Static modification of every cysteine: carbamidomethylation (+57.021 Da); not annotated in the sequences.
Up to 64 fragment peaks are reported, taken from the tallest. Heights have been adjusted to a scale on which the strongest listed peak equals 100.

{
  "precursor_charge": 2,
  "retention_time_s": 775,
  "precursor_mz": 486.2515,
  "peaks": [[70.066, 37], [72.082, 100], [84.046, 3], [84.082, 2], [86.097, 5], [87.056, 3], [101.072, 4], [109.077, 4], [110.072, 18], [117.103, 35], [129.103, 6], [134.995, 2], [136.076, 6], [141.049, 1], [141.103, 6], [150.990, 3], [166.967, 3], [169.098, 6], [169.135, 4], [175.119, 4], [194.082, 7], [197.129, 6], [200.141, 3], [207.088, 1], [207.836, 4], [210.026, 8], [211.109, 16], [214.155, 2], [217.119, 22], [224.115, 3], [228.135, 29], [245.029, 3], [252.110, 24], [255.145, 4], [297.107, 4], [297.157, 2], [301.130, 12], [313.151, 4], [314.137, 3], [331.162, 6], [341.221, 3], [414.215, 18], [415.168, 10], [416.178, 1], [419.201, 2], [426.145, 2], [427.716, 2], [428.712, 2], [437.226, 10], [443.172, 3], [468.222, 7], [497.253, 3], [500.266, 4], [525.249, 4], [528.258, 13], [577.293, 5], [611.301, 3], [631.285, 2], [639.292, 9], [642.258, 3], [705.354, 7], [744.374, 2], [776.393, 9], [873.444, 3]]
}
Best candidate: VQIYHNPT [98%]
Mods: none; Backbone bonds with an ion: 5 of 7; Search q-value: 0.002; Observed mass: 970.488 Da; Termini: one end was not made by the enzyme
Assignments: 72.082 (immonium V) | 70.066 (immonium P) | 228.135 (b2) | 252.110 (int(HN)) | 217.119 (y2) | 414.215 (int(IYH)) | 110.072 (immonium H) | 211.109 (b2-17) | 528.258 (int(IYHN)) | 301.130 (int(YH)) | 468.222 (y4) | 331.162 (y3) | 136.076 (immonium Y) | 86.097 (immonium L/I) | 101.072 (immonium Q) | 313.151 (y3-18) | 84.046 (immonium Q-17) | 87.056 (immonium N) | 224.115 (int(HN-28)) | 200.141 (a2) | 341.221 (b3) | 314.137 (y3-17) | 427.716 (y7-18^2) | 744.374 (y6) | 631.285 (y5)

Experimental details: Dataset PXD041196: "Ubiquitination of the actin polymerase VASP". Origin (species): Homo sapiens. Sample details: strain: HEK293; material: immunoprecipitated Myc-VASP gel band; genotype: overexpression of Myc-tagged human VASP; treatment: MG-132; dose: 10 µM; time: 1 h; extract: Myc immunoprecipitation. Digested with trypsin. Spectra from Q Exactive HF, fragmentation method HCD.